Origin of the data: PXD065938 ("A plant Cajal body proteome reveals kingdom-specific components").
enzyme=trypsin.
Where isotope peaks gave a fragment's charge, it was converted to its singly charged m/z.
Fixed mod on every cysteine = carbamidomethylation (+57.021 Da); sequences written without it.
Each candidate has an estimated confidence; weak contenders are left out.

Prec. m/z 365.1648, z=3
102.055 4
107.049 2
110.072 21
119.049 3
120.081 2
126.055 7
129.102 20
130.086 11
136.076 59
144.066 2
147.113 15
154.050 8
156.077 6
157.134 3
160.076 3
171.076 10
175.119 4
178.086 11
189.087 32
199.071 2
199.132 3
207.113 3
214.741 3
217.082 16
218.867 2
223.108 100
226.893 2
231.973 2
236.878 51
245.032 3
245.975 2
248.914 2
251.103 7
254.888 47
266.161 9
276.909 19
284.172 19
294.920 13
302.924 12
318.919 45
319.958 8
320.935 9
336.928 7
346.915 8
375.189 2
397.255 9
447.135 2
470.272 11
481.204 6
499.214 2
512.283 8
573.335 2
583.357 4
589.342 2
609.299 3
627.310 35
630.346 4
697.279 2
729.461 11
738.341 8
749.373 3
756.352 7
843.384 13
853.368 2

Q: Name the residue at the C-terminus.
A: Lysine (K).

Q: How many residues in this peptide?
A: Residue count: 9.

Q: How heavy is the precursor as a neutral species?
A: 1092.473 Da; that is (m/z − 1.00728) times 3.

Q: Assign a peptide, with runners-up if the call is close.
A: SYSEDDIHK, probability 0.99

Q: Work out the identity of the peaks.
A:
y1 +K	147.113
y2 +H	284.172
y3 +I	397.255
y3++	199.132
y4 +D	512.283
y5 +D	627.310
y6 +E	756.352
y7 +S	843.384
b2 +SY	251.103
y1-H2O	129.102
y1-NH3	130.086
y2-H2O	266.161
y5-H2O	609.299
y6-H2O	738.341
a2	223.108
internal SE-CO	189.087
internal SE-H2O	199.071
internal SE	217.082
internal SEDD	447.135
internal DDIH	481.204
immonium E	102.055
immonium H	110.072
immonium Y	136.076

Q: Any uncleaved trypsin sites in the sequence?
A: Zero missed sites.